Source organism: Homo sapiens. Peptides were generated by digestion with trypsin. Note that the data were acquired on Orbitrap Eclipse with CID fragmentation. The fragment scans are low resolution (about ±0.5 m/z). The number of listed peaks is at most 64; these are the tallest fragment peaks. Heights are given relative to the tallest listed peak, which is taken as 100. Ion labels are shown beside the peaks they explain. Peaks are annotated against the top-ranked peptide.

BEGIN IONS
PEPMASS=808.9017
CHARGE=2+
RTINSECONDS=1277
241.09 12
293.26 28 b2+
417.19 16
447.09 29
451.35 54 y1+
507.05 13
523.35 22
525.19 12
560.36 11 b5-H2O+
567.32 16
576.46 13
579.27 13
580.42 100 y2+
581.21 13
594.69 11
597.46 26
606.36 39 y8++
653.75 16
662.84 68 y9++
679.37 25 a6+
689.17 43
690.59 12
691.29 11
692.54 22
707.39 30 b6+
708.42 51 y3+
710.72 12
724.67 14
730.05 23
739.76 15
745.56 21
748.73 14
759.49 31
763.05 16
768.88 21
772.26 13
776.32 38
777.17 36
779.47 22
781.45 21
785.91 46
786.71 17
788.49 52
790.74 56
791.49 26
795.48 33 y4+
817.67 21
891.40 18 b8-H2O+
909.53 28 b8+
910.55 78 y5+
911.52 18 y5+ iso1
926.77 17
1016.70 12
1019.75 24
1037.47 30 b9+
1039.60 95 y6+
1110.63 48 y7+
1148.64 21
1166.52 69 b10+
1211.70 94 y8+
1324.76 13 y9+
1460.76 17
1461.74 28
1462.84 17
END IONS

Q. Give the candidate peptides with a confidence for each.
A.
  YEITAEDSQEK(tmtpro), 99%

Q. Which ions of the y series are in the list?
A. y1, y2, y3, y4, y5, y6, y7, y8 and y9.

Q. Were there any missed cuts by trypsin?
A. None were missed.